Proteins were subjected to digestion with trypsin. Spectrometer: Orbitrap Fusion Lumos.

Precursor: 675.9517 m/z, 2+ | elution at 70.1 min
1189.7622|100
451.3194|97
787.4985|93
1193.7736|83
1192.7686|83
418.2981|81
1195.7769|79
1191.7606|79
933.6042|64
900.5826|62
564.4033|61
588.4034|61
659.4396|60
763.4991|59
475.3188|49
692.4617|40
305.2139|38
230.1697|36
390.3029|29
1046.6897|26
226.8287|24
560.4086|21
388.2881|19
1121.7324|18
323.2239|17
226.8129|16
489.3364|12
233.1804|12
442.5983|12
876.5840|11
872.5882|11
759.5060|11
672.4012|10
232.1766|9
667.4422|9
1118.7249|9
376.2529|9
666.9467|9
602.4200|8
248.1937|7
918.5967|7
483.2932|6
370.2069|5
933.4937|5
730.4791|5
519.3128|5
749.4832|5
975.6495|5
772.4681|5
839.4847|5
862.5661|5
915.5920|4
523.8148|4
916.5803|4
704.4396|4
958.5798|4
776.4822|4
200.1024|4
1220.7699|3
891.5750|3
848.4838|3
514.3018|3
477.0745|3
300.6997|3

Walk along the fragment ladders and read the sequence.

Precursor: m/z 675.9517; charge: 2+; neutral mass: 1349.889 Da.

y-ion ladder, read starting at the C-terminus, from H2O plus a proton (19.018):
y1 451.3194: +432.3016 = K(+304.21)
y2 564.4033: +113.0839 = L/I
y3 692.4617: +128.0584 = Q
y4 763.4991: +71.0374 = A
y5 876.5840: +113.0849 = L/I
y6 933.6042: +57.0202 = G
From: last y ion; to: whole peptide (MH+); difference: 417.29 = L/I with the terminal +304.21

With a proton (1.007) as the starting point, the b ladder from the N-terminus reads:
b1 418.2981: +417.2908 = L/I with the terminal +304.21
b2 475.3188: +57.0207 = G
b3 588.4034: +113.0846 = L/I
b4 659.4396: +71.0362 = A
b5 787.4985: +128.0589 = Q
b6 900.5826: +113.0841 = L/I
Subtracting water and the last b ion from MH+: 432.30 = K(+304.21)

Match = (+304.21)-LGLAQIK(+304.21), mass (calc.) = 1349.889 Da. The mass differences alone cannot distinguish L from I.

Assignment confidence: confident
Fragment assignments: 451.3194 y1, 564.4033 y2, 692.4617 y3, 763.4991 y4, 876.5840 y5, 933.6042 y6, 418.2981 b1, 475.3188 b2, 588.4034 b3, 659.4396 b4, 787.4985 b5, 900.5826 b6, 916.5803 y6-NH3, 390.3029 a1, 560.4086 a3, 759.5060 a5, 872.5882 a6, 666.9467 precursor-H2O 2+, 667.4422 precursor-NH3 2+, 200.1024 int. AQ, 370.2069 int. GLAQ, 305.2139 whole tag